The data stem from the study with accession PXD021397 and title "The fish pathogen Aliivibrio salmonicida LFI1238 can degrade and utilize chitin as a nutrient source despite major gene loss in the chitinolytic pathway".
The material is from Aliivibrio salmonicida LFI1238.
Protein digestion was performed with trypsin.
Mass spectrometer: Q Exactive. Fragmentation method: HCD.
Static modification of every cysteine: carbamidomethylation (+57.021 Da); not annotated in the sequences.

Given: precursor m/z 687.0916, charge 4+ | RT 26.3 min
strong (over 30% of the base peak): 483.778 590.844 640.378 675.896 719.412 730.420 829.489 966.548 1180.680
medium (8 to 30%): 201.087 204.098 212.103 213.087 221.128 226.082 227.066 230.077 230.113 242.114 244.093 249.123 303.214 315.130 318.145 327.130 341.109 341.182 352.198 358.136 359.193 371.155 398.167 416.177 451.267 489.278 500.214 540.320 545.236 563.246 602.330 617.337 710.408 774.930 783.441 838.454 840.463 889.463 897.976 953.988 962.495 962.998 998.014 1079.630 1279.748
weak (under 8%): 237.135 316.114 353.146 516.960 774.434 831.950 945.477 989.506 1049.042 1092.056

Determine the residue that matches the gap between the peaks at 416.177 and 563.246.
gap=147.069; residue=phenylalanine (F); residue mass=147.068

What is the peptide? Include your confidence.
ADQTFSTAEDNQSAVTIHVLQGERK
Confidence: secure

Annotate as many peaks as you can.
- 719.412: y13^2
- 966.548: y8
- 730.420: y6
- 675.896: y12^2
- 829.489: y7
- 640.378: y11^2
- 590.844: y10^2
- 483.778: y8^2
- 1180.680: y10
- 221.128: internal TF-CO
- 897.976: y16^2
- 774.930: y14-NH3^2
- 315.130: b3
- 398.167: b4-H2O
- 617.337: y5
- 416.177: b4
- 489.278: y4
- 962.998: y17^2 isotope
- 545.236: b5-H2O
- 840.463: y15^2
- 783.441: y14^2
- 201.087: internal AE
- 889.463: y16-NH3^2
- 953.988: y17-NH3^2
- 249.123: internal TF
- 244.093: internal DQ
- 1079.630: y9
- 540.320: y9^2
- 303.214: y2
- 212.103: internal QT-H2O
- 998.014: y18^2
- 962.495: y17^2
- 230.113: internal QT
- 359.193: internal SAVT
- 1279.748: y11
- 563.246: b5
- 358.136: internal DNQ
- 352.198: internal TIH
- 230.077: internal DN
- 451.267: internal VTIH
- 710.408: y13-H2O^2
- 774.434: y14-H2O^2
- 237.135: internal HV
- 316.114: internal AED
- 831.950: y15-NH3^2
- 1092.056: y20^2
- 989.506: y18-NH3^2